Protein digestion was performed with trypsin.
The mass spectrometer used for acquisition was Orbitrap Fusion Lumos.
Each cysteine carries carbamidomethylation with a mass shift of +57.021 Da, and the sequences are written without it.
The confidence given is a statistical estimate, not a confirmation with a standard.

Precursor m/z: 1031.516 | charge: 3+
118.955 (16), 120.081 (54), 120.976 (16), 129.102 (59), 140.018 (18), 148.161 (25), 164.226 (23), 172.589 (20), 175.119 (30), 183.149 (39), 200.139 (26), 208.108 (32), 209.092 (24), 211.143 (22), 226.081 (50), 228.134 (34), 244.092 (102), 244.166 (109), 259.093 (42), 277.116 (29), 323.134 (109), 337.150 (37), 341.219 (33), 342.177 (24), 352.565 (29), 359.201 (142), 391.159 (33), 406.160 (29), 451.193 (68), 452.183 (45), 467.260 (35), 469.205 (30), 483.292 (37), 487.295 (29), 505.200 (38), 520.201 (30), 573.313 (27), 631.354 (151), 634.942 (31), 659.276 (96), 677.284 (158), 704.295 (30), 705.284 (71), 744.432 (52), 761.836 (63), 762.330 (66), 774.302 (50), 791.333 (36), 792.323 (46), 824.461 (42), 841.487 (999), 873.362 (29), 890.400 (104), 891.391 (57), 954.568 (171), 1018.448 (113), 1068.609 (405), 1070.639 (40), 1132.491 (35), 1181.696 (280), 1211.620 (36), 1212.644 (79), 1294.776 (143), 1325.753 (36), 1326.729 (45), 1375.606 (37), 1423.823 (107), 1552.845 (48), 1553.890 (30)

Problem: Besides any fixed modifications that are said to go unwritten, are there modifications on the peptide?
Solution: Yes, it is modified: cyclisation to pyroglutamate on the N-terminus.

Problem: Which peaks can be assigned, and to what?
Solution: y1 at 175.119 | y3 at 359.201 | y4 at 487.295 | y6 at 631.354 | y7 at 744.432 | y8 at 841.487 | y9 at 954.568 | y10 at 1068.609 | y11 at 1181.696 | y12 at 1294.776 | y13 at 1423.823 | y14 at 1552.845 | b2 at 209.092 | b3 at 323.134 | b4 at 452.183 | y3-NH3 at 342.177 | y8-NH3 at 824.461 | b7-H2O at 704.295 | b7-NH3 at 705.284 | b8-H2O at 791.333 | b8-NH3 at 792.323 | b9-H2O at 890.400 | b9-NH3 at 891.391 | b10-H2O at 1018.448 | b11-H2O at 1132.491 | internal-LP-CO at 183.149 | internal-VQ-CO at 200.139 | internal-LP at 211.143 | internal-NE-H2O at 226.081 | internal-VQ at 228.134 | internal-NE at 244.092 | internal-EE at 259.093 | internal-FE at 277.116 | internal-IIN at 341.219 | internal-ENF at 391.159 | internal-FEE at 406.160 | internal-PIGSK at 483.292 | internal-NENF at 505.200 | internal-ENFE at 520.201 | F immonium at 120.081

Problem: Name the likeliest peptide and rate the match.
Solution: [Gln->pyro-Glu]-QPNENGVSVQNENFEEIINLPIGSKPSR
Conf.: 99%